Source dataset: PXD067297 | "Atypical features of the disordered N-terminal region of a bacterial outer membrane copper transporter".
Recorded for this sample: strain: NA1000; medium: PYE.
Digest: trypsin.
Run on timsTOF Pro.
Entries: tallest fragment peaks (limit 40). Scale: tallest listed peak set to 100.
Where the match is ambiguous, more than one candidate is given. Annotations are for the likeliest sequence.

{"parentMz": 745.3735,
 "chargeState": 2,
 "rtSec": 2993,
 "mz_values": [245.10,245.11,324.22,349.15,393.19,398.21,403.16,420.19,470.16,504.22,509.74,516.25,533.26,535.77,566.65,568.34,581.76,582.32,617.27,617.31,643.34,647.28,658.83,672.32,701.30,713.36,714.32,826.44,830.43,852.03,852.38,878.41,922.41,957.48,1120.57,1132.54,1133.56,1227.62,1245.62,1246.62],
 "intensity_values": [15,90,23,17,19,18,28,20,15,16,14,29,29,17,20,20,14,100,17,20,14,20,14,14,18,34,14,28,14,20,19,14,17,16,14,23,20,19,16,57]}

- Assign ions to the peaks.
  y2 +PE 245.11
y5 +PLL 568.34
y9 826.44
y10 +M 957.48
b3 +ANY 349.15
b4 +A 420.19
b5 +I 533.26
b10 922.41
b12 +PL 1132.54
b13 +L 1245.62
b4-NH3 403.16
b5-NH3 516.25
b6-NH3 647.28
b13-H2O 1227.62

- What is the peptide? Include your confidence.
  ANYAIMGGGSPLLPE [near certain, 99%]

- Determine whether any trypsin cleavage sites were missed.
  The peptide contains none.

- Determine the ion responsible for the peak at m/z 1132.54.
  At m/z 1132.54 the ion is b12, which denotes the first 12 residues (ANYAIMGGGSPL), charge 1+.

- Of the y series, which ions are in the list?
  y2, y5, y9 and y10.

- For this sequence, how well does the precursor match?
  Compared with the calculated m/z (745.3714), the error amounts to +2.8 ppm.